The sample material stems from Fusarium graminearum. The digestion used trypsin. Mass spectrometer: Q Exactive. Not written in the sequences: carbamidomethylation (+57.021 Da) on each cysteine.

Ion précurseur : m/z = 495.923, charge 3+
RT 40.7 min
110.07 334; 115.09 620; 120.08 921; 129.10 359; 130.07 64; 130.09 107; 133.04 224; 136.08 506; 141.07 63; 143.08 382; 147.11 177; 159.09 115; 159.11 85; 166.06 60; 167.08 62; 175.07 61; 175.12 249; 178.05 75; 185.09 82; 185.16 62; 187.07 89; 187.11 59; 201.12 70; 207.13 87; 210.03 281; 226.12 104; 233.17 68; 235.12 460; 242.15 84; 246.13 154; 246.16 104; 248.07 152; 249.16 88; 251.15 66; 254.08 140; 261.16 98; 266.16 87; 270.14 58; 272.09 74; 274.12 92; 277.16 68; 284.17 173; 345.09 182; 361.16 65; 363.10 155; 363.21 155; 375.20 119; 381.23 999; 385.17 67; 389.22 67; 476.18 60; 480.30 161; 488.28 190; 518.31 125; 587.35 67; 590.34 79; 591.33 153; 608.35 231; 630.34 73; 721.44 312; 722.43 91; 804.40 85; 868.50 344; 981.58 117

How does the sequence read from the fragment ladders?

With m/z 495.923 and charge 3+, the precursor has a neutral mass of 1484.747 Da.

In the y series, reading runs from the C-terminus and begins at water plus a proton (19.018):
y1 147.11: +128.09 = K
y2 284.17: +137.06 = H
y3 381.23: +97.06 = P
y4 480.30: +99.07 = V
y5 608.35: +128.05 = Q
y6 721.44: +113.09 = L/I
y7 868.50: +147.06 = F
y8 981.58: +113.08 = L/I
MH+ - last y ion: 504.17 = a gap of unknown composition

That gives {504.17}LFLQVPHK; these steps do not settle the rest. Each L may be isoleucine.

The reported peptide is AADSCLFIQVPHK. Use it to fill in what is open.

- AADSC[Carbamidomethyl]: calculated 504.164, observed 504.17
Whole peptide: calculated 1484.745 Da, measured 1484.747.

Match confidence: 99%
Annotation:
- 110.07: immonium H
- 115.09: a2
- 120.08: immonium F
- 129.10: y1-H2O
- 130.09: y1-NH3
- 133.04: immonium C(cam)
- 143.08: b2
- 147.11: y1
- 187.07: internal AD
- 207.13: internal PH-CO
- 233.17: internal LF-CO
- 235.12: internal PH
- 242.15: internal IQ
- 246.13: internal CL-CO
- 248.07: internal SC
- 261.16: internal LF
- 266.16: y2-H2O
- 274.12: internal CL
- 284.17: y2
- 345.09: internal DSC-H2O
- 361.16: internal SCL
- 363.10: internal DSC
- 363.21: y3-H2O
- 381.23: y3
- 389.22: internal FIQ
- 476.18: internal DSCL
- 480.30: y4
- 488.28: internal FIQV
- 591.33: y5-NH3
- 608.35: y5
- 721.44: y6
- 868.50: y7
- 981.58: y8